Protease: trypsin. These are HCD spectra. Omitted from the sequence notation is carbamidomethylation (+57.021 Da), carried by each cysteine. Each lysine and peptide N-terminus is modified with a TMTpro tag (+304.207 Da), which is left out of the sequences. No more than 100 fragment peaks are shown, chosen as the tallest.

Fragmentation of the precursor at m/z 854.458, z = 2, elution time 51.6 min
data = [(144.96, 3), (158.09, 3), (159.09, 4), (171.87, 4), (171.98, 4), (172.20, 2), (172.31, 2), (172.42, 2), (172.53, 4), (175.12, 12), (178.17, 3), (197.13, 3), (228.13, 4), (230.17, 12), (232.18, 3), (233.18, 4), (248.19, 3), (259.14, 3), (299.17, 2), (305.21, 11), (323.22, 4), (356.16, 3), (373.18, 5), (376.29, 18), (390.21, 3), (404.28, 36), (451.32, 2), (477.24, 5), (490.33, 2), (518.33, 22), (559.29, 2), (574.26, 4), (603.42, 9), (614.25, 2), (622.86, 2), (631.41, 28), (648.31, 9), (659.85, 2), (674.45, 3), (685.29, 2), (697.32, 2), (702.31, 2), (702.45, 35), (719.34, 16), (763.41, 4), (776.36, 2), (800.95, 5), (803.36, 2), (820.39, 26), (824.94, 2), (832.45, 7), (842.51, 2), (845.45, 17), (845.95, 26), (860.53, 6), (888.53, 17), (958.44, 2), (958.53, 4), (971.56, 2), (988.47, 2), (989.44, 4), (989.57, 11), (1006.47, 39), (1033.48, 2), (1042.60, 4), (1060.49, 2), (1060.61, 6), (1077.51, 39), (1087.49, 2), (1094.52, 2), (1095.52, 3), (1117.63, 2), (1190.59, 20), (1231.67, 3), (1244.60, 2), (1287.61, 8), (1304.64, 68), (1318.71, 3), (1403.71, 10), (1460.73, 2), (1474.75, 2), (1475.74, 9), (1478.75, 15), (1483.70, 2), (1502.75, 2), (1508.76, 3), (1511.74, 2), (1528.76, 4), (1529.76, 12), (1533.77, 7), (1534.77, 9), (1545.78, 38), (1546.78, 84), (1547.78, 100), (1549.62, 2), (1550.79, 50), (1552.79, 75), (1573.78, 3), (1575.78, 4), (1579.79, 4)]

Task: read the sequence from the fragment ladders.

The precursor has m/z 854.458 and charge 2+, which gives a neutral mass of 1706.901 Da.

y series from the C-terminal end, starting value H2O + H+ (19.018):
y1 175.12: +156.10 = R
y3 390.21: +215.09 = tentatively N + T, or Q + S, order unknown
y4 477.24: +87.03 = S
y6 648.31: +171.07 = tentatively G + N, order unknown
y7 719.34: +71.03 = A
y8 820.39: +101.05 = T
y9 1006.47: +186.08 = W
y10 1077.51: +71.04 = A
y11 1190.59: +113.08 = L/I
y12 1304.64: +114.05 = N
Last y -> MH+ (whole peptide): 403.27 = V with the terminal +304.21

The b series goes from the N-terminus, and its starting value is a proton (1.007):
b1 404.28: +403.27 = V with the terminal +304.21
b2 518.33: +114.05 = N
b3 631.41: +113.08 = L/I
b4 702.45: +71.04 = A
b5 888.53: +186.08 = W
b6 989.57: +101.04 = T
b7 1060.61: +71.04 = A
b8 1117.63: +57.02 = G
b9 1231.67: +114.04 = N
b10 1318.71: +87.04 = S
Subtract the last b ion from the whole peptide (MH+, less water): 371.19 = a gap (residues unknown)

These singly charged ions give only part of the sequence: VNLAWTAGNS<gap 215.09>R. L = Leu or Ile.

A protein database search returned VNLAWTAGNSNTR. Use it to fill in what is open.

215.09 = NT (calculated 215.091)
Its calculated mass is 1706.902 Da, and the precursor gives 1706.901.

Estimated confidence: 99%
Annotation: y1 175.12, y3 390.21, y4 477.24, y6 648.31, y7 719.34, y8 820.39, y9 1006.47, y10 1077.51, y11 1190.59, y12 1304.64, b1 404.28, b2 518.33, b3 631.41, b4 702.45, b5 888.53, b6 989.57, b7 1060.61, b8 1117.63, b9 1231.67, b10 1318.71, y1-NH3 158.09, y2-NH3 259.14, y3-NH3 373.18, y5-NH3 574.26, y7-NH3 702.31, y8-NH3 803.36, y9-H2O 988.47, y9-NH3 989.44, y10-NH3 1060.49, y12-NH3 1287.61, b6-H2O 971.56, b7-H2O 1042.60, a1 376.29, a2 490.33, a3 603.42, a4 674.45, a5 860.53, prec-H2O(2+) 845.45, prec-NH3(2+) 845.95, internal-NL 228.13, internal-NLA 299.17, imm. W 159.09, tag ion 305.21